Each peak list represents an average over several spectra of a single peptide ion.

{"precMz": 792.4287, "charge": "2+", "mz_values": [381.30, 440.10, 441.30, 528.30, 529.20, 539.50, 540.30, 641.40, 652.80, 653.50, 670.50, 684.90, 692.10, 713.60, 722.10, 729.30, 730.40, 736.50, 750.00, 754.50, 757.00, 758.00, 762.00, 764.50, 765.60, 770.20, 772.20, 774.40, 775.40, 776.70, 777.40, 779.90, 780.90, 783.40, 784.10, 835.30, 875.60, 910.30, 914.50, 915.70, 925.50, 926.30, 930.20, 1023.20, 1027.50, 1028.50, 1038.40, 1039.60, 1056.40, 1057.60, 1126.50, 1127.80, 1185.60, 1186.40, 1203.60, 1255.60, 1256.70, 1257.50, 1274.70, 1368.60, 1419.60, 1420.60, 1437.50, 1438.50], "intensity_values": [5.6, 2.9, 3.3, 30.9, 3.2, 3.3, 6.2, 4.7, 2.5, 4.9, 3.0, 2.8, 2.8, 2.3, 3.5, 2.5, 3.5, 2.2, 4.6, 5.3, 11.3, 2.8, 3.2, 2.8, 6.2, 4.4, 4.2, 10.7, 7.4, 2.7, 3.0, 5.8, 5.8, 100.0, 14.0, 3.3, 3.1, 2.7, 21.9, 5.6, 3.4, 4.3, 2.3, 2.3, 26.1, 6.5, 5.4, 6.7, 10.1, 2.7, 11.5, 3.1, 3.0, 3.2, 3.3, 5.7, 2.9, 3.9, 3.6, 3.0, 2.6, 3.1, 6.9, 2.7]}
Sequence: QSLEVIC[+57.0215]LLFAYK - 0.99
Modifications: carbamidomethylation on C7; Calculated mass: 1582.8429 Da; Intensity explained: 61%; Source protein: Serine/threonine-protein phosphatase PP1-2 (sds21, P23880); Residues: 95-107; Residues whose order the peaks leave open: Q1-S2, Y12-K13
Peak annotations:
| m/z | ion |
|---|---|
| 783.40 | p-H2O 2+ |
| 528.30 | y4 |
| 1027.50 | y8 |
| 914.50 | y7 |
| 1126.50 | y9 |
| 1056.40 | b9 |
| 1039.60 | b9-NH3 |
| 1028.50 | y8 M+1 |
| 540.30 | b5-NH3 |
| 1255.60 | y10 |
| 381.30 | y3 |
| 754.50 | y6 |
| 641.40 | y5 |
| 1274.70 | b11 |
| 925.50 | b8-H2O |
| 1203.60 | b10 |
| 441.30 | b4-NH3 |
| 1420.60 | b12-NH3 |
| 1185.60 | b10-H2O |
| 1368.60 | y11 |
| 670.50 | b6 |
| 440.10 | b4-H2O |
| 1057.60 | b9 M+1 |

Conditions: Species of origin: Schizosaccharomyces pombe. Tandem mass spectra were obtained by CID. Expect fragment mass errors of up to 0.5 m/z.